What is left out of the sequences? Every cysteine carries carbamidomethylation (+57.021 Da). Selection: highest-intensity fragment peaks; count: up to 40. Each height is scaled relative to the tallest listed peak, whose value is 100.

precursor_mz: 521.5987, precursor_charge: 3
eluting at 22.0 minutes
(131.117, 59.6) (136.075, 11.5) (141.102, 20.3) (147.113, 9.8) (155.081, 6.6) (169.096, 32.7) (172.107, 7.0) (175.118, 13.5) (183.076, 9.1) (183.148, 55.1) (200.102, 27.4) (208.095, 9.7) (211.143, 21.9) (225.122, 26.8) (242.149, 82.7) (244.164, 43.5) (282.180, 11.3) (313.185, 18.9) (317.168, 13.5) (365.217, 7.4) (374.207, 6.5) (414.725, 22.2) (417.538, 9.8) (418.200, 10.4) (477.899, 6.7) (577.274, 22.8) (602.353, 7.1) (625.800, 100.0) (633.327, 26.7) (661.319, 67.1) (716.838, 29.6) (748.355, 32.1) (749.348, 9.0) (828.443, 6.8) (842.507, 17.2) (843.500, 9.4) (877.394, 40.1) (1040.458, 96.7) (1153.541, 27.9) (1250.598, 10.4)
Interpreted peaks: 175.118 [y1 +R]; 418.200 [y3 +NE]; 633.327 [y5 +SK]; 317.168 [y5++]; 748.355 [y6 +D]; 877.394 [y7 +E]; 1040.458 [y8 +Y]; 1153.541 [y9 +I]; 577.274 [y9++]; 1250.598 [y10 +P]; 625.800 [y10++]; 417.538 [y10+++]; 661.319 [y11++ +A]; 242.149 [b2 +LQ]; 313.185 [b3 +A]; 716.838 [y12-NH3++]; 225.122 [b2-NH3]; 141.102 [int AP-CO]; 169.096 [int AP]; 172.107 [int QA-CO]; 183.148 [int PI-CO]; 200.102 [int QA]; 211.143 [int PI]; 282.180 [int API]; 374.207 [int PIY]; 136.075 [Imm-Y]
Best candidate: LQAPIYEDSKNER
How sure: 99%
Modifications: none | Formula: C67H107N19O24 | Precursor error: +0.4 ppm | Share of listed intensity explained: 79% | Bonds covered: 9 of 12 | Source protein: DRBM domain-containing protein (rde-4, G5EBF5) | Position in protein: 183-195 | Species: Caenorhabditis elegans | Neutral mass: 1561.774 Da | Order not shown by the fragments: L1-Q2, S9-K10, N11-E12

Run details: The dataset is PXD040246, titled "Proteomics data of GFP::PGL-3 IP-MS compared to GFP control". This sample is of Caenorhabditis elegans origin. Experimental condition: material: embryos; treatment: heat stress (26 °C); extract: GFP-Trap immunoprecipitation. Digestion protease: trypsin. These are HCD spectra acquired on Orbitrap Exploris 480.